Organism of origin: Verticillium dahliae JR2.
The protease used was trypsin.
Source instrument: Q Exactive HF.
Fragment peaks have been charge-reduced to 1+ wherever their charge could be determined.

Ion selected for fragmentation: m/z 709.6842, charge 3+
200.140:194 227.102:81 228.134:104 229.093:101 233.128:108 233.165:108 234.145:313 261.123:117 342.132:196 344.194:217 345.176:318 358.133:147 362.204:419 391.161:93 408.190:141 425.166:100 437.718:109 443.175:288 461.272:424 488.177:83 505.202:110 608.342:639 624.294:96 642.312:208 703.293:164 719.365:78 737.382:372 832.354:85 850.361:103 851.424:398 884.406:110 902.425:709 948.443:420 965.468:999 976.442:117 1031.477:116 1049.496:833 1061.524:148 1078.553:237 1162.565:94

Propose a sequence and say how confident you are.
AKPEDTPYFINNEFVQSK
Estimated probability: 99%

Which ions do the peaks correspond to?
200.140 -> b2; 227.102 -> int PE; 228.134 -> int IN; 229.093 -> int NN; 233.128 -> int PY-CO; 234.145 -> y2; 261.123 -> int PY; 342.132 -> int PED; 344.194 -> y3-H2O; 345.176 -> y3-NH3; 358.133 -> int NNE; 362.204 -> y3; 391.161 -> int NEF; 408.190 -> int PYF; 443.175 -> int PEDT; 461.272 -> y4; 505.202 -> int NNEF; 608.342 -> y5; 624.294 -> b6-H2O; 642.312 -> b6; 703.293 -> int PEDTPY; 737.382 -> y6; 851.424 -> y7; 902.425 -> b8; 948.443 -> y8-NH3; 965.468 -> y8; 1031.477 -> b9-H2O; 1049.496 -> b9; 1061.524 -> y9-NH3; 1078.553 -> y9

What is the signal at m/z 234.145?
m/z 234.145, ion y2, the last 2 residues (SK), charge 1+.

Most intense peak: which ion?
Peak m/z 965.468 -> y8: the last 8 residues (NNEFVQSK), charge 1+.

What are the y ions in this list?
y2, y3, y4, y5, y6, y7, y8 and y9.

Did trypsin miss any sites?
No.